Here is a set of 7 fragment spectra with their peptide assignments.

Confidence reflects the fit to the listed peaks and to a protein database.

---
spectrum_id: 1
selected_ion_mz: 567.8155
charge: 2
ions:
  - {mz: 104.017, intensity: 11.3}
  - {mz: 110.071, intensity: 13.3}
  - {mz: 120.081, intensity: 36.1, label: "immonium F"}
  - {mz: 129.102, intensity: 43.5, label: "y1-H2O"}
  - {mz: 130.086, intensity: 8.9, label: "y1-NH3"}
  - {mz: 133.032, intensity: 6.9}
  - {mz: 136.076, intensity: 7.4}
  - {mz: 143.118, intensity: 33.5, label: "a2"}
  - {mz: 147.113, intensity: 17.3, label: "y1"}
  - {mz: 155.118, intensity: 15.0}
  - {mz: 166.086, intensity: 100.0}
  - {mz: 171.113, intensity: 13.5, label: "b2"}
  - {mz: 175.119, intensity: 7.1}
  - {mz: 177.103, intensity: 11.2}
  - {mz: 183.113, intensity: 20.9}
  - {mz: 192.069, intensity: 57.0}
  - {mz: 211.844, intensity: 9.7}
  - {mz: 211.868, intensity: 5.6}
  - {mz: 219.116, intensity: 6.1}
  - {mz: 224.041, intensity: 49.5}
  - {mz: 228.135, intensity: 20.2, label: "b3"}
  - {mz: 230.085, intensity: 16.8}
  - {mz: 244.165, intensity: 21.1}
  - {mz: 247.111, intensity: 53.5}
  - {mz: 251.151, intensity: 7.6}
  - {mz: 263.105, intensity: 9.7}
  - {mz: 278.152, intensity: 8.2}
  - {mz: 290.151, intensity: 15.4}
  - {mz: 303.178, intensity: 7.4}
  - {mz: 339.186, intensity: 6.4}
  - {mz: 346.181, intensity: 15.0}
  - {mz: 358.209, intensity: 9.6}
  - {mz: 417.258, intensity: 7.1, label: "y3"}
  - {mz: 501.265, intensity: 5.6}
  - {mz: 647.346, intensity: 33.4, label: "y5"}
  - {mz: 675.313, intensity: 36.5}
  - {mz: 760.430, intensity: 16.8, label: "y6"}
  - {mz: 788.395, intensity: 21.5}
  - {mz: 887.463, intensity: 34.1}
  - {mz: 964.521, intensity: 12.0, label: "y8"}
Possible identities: {"GLGFITENRK": 0.99}

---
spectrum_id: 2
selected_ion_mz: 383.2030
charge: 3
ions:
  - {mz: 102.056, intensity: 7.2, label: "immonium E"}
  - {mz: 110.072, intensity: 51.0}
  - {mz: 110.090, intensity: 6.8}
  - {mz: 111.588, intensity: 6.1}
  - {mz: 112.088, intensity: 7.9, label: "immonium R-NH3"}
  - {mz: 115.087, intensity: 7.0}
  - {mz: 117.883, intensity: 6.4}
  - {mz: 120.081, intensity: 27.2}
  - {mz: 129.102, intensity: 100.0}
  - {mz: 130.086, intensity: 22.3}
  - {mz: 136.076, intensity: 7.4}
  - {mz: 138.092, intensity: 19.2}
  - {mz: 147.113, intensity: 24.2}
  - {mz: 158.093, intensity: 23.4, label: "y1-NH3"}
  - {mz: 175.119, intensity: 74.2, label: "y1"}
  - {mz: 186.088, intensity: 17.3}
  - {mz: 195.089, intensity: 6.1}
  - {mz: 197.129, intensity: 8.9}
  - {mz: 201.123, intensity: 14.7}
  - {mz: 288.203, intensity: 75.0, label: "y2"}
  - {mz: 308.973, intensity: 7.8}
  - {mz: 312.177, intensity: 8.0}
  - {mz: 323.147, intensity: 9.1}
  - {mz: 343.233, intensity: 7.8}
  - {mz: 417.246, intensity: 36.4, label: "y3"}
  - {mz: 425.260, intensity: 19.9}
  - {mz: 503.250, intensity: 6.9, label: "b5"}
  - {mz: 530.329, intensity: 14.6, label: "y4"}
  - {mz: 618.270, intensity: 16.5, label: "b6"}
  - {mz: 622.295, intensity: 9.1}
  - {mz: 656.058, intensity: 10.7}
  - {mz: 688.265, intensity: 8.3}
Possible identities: {"KSESADLELR": 0.99}

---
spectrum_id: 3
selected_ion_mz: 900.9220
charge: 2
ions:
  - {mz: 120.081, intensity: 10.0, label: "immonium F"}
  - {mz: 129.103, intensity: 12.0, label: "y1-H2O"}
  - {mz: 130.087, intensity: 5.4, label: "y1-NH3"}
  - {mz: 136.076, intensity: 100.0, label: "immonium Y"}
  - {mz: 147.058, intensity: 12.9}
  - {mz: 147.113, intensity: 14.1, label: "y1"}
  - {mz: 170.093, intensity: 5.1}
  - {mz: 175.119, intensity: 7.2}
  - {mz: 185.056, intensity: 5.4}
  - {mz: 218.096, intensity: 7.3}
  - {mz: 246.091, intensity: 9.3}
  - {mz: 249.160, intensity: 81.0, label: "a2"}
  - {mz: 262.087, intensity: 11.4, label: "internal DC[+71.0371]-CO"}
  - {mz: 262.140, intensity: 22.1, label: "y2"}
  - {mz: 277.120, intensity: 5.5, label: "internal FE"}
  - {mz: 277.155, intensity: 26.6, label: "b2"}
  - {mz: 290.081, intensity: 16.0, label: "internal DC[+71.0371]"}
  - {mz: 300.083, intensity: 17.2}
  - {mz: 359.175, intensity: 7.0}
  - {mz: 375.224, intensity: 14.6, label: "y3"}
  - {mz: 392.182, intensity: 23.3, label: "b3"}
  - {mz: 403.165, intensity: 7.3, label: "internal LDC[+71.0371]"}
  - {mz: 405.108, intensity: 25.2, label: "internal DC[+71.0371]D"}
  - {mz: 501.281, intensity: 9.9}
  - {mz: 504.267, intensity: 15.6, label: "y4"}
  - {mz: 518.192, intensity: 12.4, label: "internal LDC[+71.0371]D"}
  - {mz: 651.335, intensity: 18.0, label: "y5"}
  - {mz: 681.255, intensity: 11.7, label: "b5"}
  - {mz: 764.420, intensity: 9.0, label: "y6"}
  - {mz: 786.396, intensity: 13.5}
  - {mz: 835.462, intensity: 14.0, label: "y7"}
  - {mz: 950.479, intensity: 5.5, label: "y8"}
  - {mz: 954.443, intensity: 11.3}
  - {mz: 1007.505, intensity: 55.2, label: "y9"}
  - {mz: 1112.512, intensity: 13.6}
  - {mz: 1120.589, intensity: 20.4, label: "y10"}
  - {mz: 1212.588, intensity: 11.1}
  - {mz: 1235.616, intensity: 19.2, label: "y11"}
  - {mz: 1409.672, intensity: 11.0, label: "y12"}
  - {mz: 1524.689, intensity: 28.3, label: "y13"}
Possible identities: {"YLDC[+71.0371]DIGDALFEIDK": 0.90}

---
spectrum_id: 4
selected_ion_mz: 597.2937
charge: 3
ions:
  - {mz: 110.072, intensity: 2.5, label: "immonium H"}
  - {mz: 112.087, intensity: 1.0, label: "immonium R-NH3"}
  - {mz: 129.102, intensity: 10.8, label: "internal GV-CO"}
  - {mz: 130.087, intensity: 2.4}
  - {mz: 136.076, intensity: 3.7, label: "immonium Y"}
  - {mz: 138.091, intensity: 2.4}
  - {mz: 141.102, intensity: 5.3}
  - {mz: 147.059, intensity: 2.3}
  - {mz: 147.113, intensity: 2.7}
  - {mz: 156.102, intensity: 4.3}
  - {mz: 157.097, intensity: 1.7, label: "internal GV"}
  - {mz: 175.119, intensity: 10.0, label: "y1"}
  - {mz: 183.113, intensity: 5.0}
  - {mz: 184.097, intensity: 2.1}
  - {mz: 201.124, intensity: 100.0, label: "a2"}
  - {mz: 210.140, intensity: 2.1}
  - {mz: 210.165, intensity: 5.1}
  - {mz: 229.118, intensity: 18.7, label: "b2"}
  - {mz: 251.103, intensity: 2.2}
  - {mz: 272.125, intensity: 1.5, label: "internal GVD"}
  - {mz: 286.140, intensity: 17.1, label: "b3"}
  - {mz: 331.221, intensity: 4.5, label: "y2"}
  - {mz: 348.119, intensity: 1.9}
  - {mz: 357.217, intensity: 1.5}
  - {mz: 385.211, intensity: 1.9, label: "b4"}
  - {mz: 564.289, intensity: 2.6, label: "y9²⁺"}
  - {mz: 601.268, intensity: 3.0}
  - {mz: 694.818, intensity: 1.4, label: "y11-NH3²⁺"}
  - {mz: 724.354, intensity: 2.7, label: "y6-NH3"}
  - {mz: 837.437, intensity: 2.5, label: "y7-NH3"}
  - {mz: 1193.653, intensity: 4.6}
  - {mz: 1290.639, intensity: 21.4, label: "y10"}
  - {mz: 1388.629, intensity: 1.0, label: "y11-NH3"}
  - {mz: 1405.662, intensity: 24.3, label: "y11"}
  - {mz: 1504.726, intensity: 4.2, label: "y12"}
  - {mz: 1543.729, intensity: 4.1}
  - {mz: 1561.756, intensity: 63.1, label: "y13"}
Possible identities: {"DLGVDYC[+71.0371]VIGHSERR": 0.90}

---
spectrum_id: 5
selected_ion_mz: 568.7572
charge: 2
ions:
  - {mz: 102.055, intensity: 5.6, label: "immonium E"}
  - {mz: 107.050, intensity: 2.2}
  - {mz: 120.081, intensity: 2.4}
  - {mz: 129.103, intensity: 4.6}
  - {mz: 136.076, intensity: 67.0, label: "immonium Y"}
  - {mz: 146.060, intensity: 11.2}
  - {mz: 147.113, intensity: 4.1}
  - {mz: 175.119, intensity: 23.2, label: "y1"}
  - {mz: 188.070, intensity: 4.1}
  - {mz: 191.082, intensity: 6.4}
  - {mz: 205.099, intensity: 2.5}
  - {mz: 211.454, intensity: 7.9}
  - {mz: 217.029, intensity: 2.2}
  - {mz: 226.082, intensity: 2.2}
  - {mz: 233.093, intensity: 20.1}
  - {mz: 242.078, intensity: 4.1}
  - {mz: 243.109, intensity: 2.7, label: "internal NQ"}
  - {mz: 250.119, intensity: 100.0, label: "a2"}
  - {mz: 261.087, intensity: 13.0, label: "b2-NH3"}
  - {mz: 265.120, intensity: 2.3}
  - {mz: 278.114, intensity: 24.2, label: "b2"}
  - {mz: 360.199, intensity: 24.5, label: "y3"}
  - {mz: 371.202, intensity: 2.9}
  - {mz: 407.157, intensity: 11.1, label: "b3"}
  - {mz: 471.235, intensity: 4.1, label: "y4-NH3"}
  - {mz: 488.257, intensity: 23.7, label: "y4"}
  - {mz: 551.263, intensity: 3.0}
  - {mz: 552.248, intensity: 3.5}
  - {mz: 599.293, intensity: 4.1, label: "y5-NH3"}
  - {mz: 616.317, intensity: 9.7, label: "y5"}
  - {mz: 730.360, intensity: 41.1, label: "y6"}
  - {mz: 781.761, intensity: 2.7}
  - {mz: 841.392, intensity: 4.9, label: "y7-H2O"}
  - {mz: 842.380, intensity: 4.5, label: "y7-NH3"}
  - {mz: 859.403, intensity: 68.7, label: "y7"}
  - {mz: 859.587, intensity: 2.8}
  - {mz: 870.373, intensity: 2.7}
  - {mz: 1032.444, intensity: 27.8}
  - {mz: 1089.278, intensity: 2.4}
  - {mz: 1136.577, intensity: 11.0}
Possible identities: {"NYENQQGQR": 0.99}

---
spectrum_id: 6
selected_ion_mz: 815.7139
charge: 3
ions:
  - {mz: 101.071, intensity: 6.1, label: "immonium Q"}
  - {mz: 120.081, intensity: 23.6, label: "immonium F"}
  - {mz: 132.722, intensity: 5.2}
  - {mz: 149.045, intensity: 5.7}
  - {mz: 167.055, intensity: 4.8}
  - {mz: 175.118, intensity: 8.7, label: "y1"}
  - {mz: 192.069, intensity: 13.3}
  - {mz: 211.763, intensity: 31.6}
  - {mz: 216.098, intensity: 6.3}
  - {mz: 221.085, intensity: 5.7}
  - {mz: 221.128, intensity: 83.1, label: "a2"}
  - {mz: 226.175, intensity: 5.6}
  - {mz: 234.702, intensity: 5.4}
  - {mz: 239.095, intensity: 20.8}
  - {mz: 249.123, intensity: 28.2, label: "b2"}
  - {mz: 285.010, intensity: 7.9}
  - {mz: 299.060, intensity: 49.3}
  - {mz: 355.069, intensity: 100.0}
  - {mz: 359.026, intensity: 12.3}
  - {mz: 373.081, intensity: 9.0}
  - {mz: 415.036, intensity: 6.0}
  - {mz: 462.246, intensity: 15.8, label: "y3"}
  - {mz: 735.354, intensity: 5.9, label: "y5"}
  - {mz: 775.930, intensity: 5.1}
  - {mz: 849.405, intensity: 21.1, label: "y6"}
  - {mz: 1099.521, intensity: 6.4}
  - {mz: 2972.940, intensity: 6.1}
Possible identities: {"TFTNQSGEREADFINC[+71.0371]VTWR": 0.90}

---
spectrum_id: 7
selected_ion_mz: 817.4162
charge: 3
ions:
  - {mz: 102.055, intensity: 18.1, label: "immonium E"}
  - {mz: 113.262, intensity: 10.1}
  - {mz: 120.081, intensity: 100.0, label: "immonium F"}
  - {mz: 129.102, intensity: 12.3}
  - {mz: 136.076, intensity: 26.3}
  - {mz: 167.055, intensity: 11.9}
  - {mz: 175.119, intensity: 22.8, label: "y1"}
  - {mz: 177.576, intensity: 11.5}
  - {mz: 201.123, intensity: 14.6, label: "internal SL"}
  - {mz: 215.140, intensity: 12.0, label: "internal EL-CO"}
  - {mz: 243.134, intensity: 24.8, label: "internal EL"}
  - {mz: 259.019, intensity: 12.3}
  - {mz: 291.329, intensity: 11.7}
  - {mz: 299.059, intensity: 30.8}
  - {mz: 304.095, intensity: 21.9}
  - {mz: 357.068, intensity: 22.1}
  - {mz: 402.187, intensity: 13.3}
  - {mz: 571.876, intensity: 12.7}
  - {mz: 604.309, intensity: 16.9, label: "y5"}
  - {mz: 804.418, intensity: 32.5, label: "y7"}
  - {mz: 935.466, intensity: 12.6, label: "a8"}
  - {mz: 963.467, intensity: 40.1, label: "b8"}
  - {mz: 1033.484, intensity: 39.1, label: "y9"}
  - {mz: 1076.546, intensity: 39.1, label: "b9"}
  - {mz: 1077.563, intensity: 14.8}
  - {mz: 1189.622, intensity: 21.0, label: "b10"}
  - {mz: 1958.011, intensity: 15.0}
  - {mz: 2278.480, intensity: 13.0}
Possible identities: {"RGELVSC[+71.0371]FLLEVNDSLNDISR": 0.90}

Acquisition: The sample is from Bacillus subtilis subsp. subtilis str. 168. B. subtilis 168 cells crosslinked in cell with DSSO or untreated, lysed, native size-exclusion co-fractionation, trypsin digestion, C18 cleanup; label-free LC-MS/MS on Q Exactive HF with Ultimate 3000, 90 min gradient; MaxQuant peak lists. Proteolytic enzyme: trypsin.